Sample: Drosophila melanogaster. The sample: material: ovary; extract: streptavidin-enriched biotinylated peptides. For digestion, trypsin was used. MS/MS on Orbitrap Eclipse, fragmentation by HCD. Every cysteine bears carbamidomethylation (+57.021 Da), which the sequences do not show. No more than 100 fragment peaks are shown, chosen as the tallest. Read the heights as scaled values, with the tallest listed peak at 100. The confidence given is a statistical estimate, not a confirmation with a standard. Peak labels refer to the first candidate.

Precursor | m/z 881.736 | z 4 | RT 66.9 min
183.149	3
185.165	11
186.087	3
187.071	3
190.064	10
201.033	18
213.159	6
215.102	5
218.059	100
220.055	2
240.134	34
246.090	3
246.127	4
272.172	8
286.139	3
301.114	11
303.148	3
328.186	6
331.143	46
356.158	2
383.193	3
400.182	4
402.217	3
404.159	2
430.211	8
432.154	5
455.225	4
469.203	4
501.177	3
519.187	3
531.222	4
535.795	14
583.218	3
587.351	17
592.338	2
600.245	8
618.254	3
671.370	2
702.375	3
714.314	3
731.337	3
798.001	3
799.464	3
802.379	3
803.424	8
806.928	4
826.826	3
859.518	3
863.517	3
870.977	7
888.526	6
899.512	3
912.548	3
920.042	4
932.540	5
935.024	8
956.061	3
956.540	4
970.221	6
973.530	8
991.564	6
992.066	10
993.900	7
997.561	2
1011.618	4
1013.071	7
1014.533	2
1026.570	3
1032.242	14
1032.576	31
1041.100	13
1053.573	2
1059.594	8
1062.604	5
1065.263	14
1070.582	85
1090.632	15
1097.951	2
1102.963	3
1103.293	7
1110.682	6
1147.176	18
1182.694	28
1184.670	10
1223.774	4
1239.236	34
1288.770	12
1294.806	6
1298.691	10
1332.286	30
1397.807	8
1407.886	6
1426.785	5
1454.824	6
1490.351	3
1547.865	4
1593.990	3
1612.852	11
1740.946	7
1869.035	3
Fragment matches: 272.172 [y2 +PR], 587.351 [y5 +TTI], 702.375 [y6 +D], 803.424 [y7 +T], 402.217 [y7 2+], 973.530 [y9 +GL], 1070.582 [y10 +P], 535.795 [y10 2+], 592.338 [y11 2+ +I], 1298.691 [y12 +D], 1426.785 [y13 +K], 1612.852 [y15 +GE], 806.928 [y15 2+], 1740.946 [y16 +K], 870.977 [y16 2+], 1869.035 [y17 +K], 935.024 [y17 2+], 991.564 [y18 2+ +L], 1041.100 [y19 2+ +V], 1090.632 [y20 2+ +V], 1147.176 [y21 2+ +L], 1182.694 [y22 2+ +A], 1239.236 [y23 2+ +L], 1288.770 [y24 2+ +V], 859.518 [y24 3+], 1332.286 [y25 2+ +S], 888.526 [y25 3+], 1397.807 [y26 2+ +M], 1454.824 [y27 2+ +N], 970.221 [y27 3+], 1490.351 [y28 2+ +A], 993.900 [y28 3+], 1547.865 [y29 2+ +D], 1032.242 [y29 3+], 1065.263 [y30 3+ +V], 1102.963 [y31 3+ +I], 218.059 [b2 +GC], 331.143 [b3 +I], 430.211 [b4 +V], 956.540 [b18 2+], 190.064 [a2], 303.148 [a3], 185.165 [int(IV-CO)], 186.087 [int(AN)], 187.071 [int(DA)], 213.159 [int(IV)], 215.102 [int(VD)], 246.090 [int(NM)], 286.139 [int(VDA)], 301.114 [int(DAN)], 328.186 [int(IVD)], 383.193 [int(DIPG)], 400.182 [int(VDAN)], 404.159 [int(ANMS)], 432.154 [int(DANM)], 992.066 [y18 2+ isotope], 1032.576 [y29 3+ isotope], 1103.293 [y31 3+ isotope]
Peptide: GCIVDANMSVLALVVLKKGEKDIPGLTDTTIPR
Reliability: almost certain
PTMs: only the fixed ones
Elemental formula: C154H267N41O48S2
Calculated mass: 3522.9154 Da
Share of listed intensity explained: 78%
Backbone bonds with an ion: 26 of 32
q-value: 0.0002
Order not fixed by the main ion series: G1-C2, G19-E20, G25-L26, T29-I31, P32-R33